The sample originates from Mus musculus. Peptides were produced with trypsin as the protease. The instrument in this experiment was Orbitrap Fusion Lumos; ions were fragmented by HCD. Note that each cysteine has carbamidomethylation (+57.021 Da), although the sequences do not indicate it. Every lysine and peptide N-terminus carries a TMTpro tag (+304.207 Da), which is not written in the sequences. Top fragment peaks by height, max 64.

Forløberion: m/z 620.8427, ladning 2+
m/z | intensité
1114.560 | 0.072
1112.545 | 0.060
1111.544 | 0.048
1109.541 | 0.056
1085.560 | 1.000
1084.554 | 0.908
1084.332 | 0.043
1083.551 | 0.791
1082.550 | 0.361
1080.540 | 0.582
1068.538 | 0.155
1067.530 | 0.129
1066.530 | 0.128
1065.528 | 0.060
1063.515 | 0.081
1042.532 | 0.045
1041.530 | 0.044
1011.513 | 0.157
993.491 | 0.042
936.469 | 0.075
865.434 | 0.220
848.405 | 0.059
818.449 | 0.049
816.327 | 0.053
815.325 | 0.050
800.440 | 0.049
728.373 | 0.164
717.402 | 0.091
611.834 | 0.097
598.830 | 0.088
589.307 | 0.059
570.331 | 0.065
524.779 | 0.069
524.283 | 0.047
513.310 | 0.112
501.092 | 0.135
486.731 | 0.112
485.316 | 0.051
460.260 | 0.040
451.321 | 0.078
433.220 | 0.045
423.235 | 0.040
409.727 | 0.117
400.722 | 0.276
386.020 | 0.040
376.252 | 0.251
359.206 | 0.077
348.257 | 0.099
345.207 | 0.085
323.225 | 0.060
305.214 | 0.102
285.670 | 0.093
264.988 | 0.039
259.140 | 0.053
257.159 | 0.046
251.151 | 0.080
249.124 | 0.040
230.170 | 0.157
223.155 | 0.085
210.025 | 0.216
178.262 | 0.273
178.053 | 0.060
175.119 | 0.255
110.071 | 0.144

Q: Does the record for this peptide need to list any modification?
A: None to report.

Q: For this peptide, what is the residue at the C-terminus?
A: The residue is arginine (R).

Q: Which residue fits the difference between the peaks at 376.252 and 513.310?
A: Observed difference: 137.058. Matching residue: histidine (H). Residue mass: 137.059.

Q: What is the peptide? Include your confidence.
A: AHGFTFTR
How sure: confident, 99%
Runners-up: none

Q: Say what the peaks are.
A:
- 175.119: y1
- 423.235: y3
- 524.283: y4
- 728.373: y6
- 865.434: y7
- 433.220: y7++
- 376.252: b1
- 513.310: b2
- 570.331: b3
- 717.402: b4
- 359.206: b4++
- 818.449: b5
- 409.727: b5++
- 259.140: y2-NH3
- 848.405: y7-NH3
- 800.440: b5-H2O
- 400.722: b5-H2O++
- 524.779: b7-H2O++
- 348.257: a1
- 485.316: a2
- 611.834: precursor-H2O++
- 110.071: immonium H
- 305.214: whole tag

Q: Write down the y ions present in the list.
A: y1, y3, y4, y6 and y7.